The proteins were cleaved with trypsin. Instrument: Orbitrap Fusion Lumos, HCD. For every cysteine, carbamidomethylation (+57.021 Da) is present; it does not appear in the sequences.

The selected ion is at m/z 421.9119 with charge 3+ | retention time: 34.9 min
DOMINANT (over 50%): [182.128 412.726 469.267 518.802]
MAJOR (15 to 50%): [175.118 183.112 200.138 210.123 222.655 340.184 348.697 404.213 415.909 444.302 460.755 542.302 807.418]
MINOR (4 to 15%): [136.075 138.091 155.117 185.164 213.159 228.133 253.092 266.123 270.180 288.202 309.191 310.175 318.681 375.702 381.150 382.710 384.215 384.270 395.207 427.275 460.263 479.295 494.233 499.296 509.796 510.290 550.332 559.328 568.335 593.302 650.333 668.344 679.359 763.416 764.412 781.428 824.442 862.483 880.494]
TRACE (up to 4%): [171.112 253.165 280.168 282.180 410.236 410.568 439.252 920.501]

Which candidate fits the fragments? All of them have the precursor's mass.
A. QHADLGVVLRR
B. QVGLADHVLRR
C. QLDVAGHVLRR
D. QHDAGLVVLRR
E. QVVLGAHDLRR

E.

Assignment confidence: 0.99
Annotated peaks: {"171.112": "int. LG", "175.118": "y1+", "185.164": "int. VL-CO", "200.138": "a2+", "210.123": "b2-H2O+", "213.159": "int. VL", "222.655": "y3++", "228.133": "b2+", "253.092": "int. HD", "266.123": "int. GAH", "270.180": "int. VLG", "280.168": "y4++", "309.191": "b3-H2O+", "310.175": "b3-NH3+", "340.184": "y5-NH3++", "348.697": "y5++", "375.702": "y6-NH3++", "381.150": "int. GAHD", "384.215": "y6++", "404.213": "y7-NH3++", "412.726": "y7++", "415.909": "p-H2O+++", "427.275": "y3-NH3+", "444.302": "y3+", "460.263": "y8-H2O++", "460.755": "y8-NH3++", "469.267": "y8++", "479.295": "b5-H2O+", "509.796": "y9-H2O++", "510.290": "y9-NH3++", "518.802": "y9++", "542.302": "y4-NH3+", "550.332": "b6-H2O+", "559.328": "y4+", "679.359": "y5-NH3+", "807.418": "y7-NH3+", "824.442": "y7+", "920.501": "y8-NH3+"}